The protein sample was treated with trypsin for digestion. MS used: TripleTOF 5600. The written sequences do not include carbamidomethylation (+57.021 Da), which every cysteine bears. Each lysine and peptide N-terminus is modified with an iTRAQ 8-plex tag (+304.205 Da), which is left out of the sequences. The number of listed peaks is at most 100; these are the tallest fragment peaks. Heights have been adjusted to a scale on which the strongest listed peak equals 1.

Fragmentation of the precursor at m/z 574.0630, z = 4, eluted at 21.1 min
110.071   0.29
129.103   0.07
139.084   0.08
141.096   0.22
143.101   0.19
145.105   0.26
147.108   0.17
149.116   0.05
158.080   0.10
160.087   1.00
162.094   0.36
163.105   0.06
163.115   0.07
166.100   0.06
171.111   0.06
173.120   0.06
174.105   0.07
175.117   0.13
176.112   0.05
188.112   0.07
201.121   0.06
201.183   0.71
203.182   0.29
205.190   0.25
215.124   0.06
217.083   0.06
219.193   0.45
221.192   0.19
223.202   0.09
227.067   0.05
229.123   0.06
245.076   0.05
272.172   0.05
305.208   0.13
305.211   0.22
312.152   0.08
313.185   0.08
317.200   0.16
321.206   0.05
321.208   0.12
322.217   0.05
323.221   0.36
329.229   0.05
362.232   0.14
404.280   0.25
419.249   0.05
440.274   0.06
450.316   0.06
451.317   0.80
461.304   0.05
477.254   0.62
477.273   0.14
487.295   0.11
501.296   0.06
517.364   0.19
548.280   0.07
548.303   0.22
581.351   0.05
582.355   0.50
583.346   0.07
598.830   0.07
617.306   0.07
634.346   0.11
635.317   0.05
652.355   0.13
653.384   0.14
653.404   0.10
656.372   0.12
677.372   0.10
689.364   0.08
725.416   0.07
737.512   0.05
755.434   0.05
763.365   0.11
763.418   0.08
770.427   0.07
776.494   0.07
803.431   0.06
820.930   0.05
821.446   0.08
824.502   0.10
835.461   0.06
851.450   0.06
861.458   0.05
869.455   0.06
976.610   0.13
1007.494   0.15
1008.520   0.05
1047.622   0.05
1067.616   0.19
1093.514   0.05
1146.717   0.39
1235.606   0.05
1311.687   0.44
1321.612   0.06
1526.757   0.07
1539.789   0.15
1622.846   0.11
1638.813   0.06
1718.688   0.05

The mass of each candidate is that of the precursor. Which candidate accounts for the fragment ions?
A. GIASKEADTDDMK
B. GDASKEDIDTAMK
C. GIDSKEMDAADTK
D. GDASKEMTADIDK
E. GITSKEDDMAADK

GDASKEDIDTAMK, candidate B. How many b and y ions does each candidate match? 3 for A, 12 for B, 3 for C, 6 for D and 2 for E.

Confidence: 99%
Interpreted peaks: 305.211 = whole tag, 362.232 = b1+, 451.317 = y1+, 477.254 = b2+, 548.303 = b3+, 582.355 = y2+, 598.830 = b6++, 617.306 = b4-H2O+, 635.317 = b4+, 653.404 = y3+, 677.372 = internal KED, 820.930 = b10++, 821.446 = y9-NH3++, 851.450 = y5-H2O+, 869.455 = y5+, 1067.616 = b5+, 1311.687 = b7+, 1539.789 = b9+, 1622.846 = b10-H2O+